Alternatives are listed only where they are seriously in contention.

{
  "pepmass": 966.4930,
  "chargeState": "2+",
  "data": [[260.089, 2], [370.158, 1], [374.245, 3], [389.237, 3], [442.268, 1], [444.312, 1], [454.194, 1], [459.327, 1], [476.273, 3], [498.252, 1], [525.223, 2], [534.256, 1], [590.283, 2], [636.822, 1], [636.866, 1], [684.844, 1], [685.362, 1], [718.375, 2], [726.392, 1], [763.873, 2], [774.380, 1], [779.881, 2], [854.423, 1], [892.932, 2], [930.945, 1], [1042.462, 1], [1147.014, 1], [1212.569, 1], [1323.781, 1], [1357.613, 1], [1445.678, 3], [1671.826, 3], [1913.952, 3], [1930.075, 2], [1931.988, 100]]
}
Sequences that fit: {"FIILSQEGSLC[Carbamidomethyl]SVSIEK with a sodium ion in place of a proton (+21.982 Da) (unlocalised)": "40%"}
Precursor neutral mass: 1930.971 Da
Peak labels: 374.245 -> b3; 389.237 -> y3; 476.273 -> y4; 779.881 -> y14^2+; 1212.569 -> y11-H2O; 1445.678 -> y13; 1671.826 -> y15; 1931.988 -> parent

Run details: The sample derives from Homo sapiens. The study examines how metabolic syndrome relates to restenosis after stenting in peripheral arterial disease, profiling the proteome and lysine 2-hydroxyisobutyrylation (Khib) in human femoral artery tissue. Whole-proteome and Khib-modified peptide analyses were performed on restenotic vessels from patients with and without metabolic syndrome. Digested with trypsin. Acquired on timsTOF Pro. Fragment peaks have been charge-reduced to 1+ wherever their charge could be determined.